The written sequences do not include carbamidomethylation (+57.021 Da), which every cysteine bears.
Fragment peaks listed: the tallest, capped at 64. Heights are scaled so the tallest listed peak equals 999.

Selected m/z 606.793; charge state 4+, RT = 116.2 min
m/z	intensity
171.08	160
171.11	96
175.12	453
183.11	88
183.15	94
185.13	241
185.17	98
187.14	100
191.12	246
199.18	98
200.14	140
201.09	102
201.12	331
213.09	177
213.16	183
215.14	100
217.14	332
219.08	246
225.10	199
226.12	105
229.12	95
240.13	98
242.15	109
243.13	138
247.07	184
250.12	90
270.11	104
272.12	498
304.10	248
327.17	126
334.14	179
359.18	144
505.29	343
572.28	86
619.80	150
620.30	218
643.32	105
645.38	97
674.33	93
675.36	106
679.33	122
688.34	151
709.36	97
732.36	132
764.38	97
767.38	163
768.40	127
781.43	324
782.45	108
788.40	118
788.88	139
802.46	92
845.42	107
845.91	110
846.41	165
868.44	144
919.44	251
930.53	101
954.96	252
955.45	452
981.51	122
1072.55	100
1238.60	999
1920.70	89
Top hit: VGDMIAFDISHPCLTFDKW[+15.9949]R - 75%
Observed mass: 2423.143 Da
Labelled peaks:
171.08	160	none
171.11	96	none
175.12	453	y1
183.11	88	none
183.15	94	none
185.13	241	none
185.17	98	none
187.14	100	none
191.12	246	none
199.18	98	none
200.14	140	none
201.09	102	none
201.12	331	none
213.09	177	none
213.16	183	none
215.14	100	none
217.14	332	none
219.08	246	none
225.10	199	none
226.12	105	none
229.12	95	none
240.13	98	none
242.15	109	none
243.13	138	none
247.07	184	none
250.12	90	none
270.11	104	none
272.12	498	b3
304.10	248	GDM internal
327.17	126	none
334.14	179	AFD internal
359.18	144	y2-H2O
505.29	343	y3
572.28	86	none
619.80	150	y9++
620.30	218	y9++ isotope
643.32	105	none
645.38	97	none
674.33	93	none
675.36	106	none
679.33	122	y10-H2O++
688.34	151	y10++
709.36	97	none
732.36	132	none
764.38	97	none
767.38	163	y5
768.40	127	none
781.43	324	none
782.45	108	none
788.40	118	y12++
788.88	139	none
802.46	92	none
845.42	107	none
845.91	110	y13++
846.41	165	y13++ isotope
868.44	144	y6
919.44	251	y14++
930.53	101	none
954.96	252	y15++
955.45	452	y15++ isotope
981.51	122	y7
1072.55	100	none
1238.60	999	y9
1920.70	89	none

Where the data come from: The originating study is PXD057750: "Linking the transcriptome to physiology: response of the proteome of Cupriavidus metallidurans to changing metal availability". The specimen is from Cupriavidus metallidurans CH34. The protein sample was treated with trypsin for digestion. MS instrument: Orbitrap Exploris 480 | fragmentation: HCD.